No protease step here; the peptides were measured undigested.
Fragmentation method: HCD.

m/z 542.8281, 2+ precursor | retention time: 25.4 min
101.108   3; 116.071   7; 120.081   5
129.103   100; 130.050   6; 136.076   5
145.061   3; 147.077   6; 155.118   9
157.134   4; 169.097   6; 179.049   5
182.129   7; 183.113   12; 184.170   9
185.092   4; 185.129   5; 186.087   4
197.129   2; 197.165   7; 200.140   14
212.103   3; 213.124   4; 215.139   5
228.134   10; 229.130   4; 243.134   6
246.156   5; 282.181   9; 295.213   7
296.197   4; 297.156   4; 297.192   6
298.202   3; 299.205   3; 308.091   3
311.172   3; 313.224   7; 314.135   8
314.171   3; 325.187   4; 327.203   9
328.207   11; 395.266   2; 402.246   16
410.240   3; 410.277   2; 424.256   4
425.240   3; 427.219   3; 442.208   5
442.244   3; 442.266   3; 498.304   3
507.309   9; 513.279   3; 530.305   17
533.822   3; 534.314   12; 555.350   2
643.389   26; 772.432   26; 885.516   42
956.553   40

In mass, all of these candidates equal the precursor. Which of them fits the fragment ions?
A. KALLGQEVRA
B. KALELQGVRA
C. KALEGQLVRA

Chosen: B (KALELQGVRA). Matching the b and y ions to the spectrum gives 7 for A, 12 for B and 10 for C.

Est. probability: 99%
Identified fragments:
- 246.156: y2
- 402.246: y4
- 530.305: y5
- 643.389: y6
- 772.432: y7
- 885.516: y8
- 956.553: y9
- 200.140: b2
- 313.224: b3
- 442.266: b4
- 555.350: b5
- 498.304: b9++
- 229.130: y2-NH3
- 513.279: y5-NH3
- 182.129: b2-H2O
- 183.113: b2-NH3
- 295.213: b3-H2O
- 296.197: b3-NH3
- 424.256: b4-H2O
- 425.240: b4-NH3
- 101.108: a1
- 533.822: precursor-H2O++
- 534.314: precursor-NH3++
- 157.134: AL-CO internal
- 185.129: AL internal
- 186.087: QG internal
- 215.139: LE-CO internal
- 243.134: LE internal
- 314.171: ALE internal